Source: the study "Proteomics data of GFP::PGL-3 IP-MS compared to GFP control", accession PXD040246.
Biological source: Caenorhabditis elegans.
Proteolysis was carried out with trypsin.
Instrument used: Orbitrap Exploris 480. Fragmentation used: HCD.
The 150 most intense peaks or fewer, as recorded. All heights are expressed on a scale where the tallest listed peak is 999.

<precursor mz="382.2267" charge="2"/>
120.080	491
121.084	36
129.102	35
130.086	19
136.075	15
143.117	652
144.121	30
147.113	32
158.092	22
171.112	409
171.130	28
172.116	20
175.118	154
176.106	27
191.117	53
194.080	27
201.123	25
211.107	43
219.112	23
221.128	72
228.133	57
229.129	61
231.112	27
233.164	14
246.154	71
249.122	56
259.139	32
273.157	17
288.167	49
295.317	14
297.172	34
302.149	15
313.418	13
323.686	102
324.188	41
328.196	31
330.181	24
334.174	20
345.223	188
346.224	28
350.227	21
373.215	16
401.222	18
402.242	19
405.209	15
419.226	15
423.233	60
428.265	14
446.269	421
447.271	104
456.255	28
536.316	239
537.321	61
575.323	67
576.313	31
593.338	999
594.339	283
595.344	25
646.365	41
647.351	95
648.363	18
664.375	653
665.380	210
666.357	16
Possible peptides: {"VAFTVAR": "near certain"}
PTMs: none; Theoretical neutral mass: 762.4388 Da; Matched intensity: 85%; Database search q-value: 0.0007; From protein: Large ribosomal subunit protein uL3 (rpl-3, P50880); Organism: Caenorhabditis elegans; Precursor neutral mass: 762.439 Da; Residues whose order the peaks leave open: none
Matched peaks: 120.080 F immonium, 121.084 F immonium M+1, 143.117 a2, 144.121 a2 M+1, 158.092 y1-NH3, 171.112 b2, 172.116 b2 M+1, 175.118 y1, 191.117 internal-AF-CO, 201.123 internal-TV, 219.112 internal-AF, 221.128 internal-FT-CO, 229.129 y2-NH3, 231.112 internal-FT-H2O, 246.154 y2, 249.122 internal-FT, 288.167 y5-H2O++, 297.172 y5++, 323.686 y6-H2O++, 324.188 y6-H2O++ M+1, 328.196 y3-NH3, 345.223 y3, 346.224 y3 M+1, 419.226 b4, 446.269 y4, 447.271 y4 M+1, 575.323 y5-H2O, 576.313 y5-NH3, 593.338 y5, 594.339 y5 M+1, 595.344 y5 M+2, 646.365 y6-H2O, 647.351 y6-NH3, 664.375 y6, 665.380 y6 M+1